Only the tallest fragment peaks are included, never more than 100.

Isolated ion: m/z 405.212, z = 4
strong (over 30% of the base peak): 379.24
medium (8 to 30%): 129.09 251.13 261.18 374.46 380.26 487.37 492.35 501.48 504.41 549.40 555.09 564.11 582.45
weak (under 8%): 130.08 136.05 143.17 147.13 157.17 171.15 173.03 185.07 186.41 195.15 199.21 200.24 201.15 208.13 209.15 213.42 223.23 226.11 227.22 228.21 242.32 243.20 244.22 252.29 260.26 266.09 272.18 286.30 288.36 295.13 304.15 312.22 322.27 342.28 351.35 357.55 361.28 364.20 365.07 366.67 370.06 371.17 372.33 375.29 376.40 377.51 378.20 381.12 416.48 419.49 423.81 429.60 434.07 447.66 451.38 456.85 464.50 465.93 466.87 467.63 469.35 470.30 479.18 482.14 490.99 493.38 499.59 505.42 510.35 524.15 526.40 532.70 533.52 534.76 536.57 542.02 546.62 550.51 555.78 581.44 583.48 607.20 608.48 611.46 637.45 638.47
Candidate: HLAGLGLTEAIDKNK and a calcium ion in place of two protons (+37.947 Da), position not fixed by the fragments
ID confidence: 0.90
Annotated peaks:
- y1, 147.13
- y2, 261.18
- y4, 504.41
- y10++, 564.11
- b2, 251.13
- b3, 322.27
- b4, 379.24
- b5, 492.35
- b6, 549.40
- b10++, 501.48
- y1-H2O, 129.09
- y4-NH3, 487.37
- b4 iso1, 380.26
- b5 iso1, 493.38
- y4 iso1, 505.42
- b6 iso1, 550.51

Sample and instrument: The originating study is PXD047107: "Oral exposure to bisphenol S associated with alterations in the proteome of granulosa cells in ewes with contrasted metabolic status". Species of origin: Ovis aries. Recorded for this sample: strain: Ile-de-France; material: granulosa cells from preovulatory follicles; fraction: gel band 3. Peptides were generated by digestion with trypsin. Instrument | LTQ Orbitrap Velos. The fragment scans are low resolution (about ±0.5 m/z).